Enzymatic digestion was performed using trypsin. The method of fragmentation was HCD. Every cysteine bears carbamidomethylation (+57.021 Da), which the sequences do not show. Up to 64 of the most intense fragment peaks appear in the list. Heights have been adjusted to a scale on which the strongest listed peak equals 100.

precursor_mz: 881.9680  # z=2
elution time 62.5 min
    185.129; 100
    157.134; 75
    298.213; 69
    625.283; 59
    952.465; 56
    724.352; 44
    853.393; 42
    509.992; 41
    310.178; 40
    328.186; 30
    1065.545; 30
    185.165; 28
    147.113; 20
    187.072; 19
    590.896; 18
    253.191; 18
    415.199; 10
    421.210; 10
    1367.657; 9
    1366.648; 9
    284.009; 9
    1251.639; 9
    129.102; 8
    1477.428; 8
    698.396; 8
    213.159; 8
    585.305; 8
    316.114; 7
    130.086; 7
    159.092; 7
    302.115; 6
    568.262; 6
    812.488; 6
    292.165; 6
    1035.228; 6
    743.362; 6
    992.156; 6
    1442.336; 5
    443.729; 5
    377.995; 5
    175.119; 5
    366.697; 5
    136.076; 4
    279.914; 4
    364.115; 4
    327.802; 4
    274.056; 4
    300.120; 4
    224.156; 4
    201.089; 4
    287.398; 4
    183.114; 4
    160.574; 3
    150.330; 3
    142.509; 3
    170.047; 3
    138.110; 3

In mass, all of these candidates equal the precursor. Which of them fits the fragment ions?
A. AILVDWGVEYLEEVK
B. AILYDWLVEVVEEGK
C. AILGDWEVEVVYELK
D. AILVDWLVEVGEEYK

D, namely AILVDWLVEVGEEYK.

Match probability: 0.99
Fragment annotation: 129.10 (y1-H2O+), 130.09 (y1-NH3+), 136.08 (immonium Y), 147.11 (y1+), 157.13 (a2+), 159.09 (immonium W), 185.13 (b2+), 185.17 (internal-LV-CO), 187.07 (internal-GE), 213.16 (internal-LV), 292.17 (y2-H2O+), 298.21 (b3+), 302.12 (internal-DW), 310.18 (y2+), 316.11 (internal-GEE), 328.19 (internal-LVD), 415.20 (internal-DWL), 421.21 (y3-H2O+), 568.26 (y4+), 625.28 (y5+), 698.40 (b6+), 724.35 (y6+), 853.39 (y7+), 952.47 (y8+), 1065.55 (y9+), 1251.64 (y10+), 1366.65 (y11+), 1367.66 (y11+ iso1)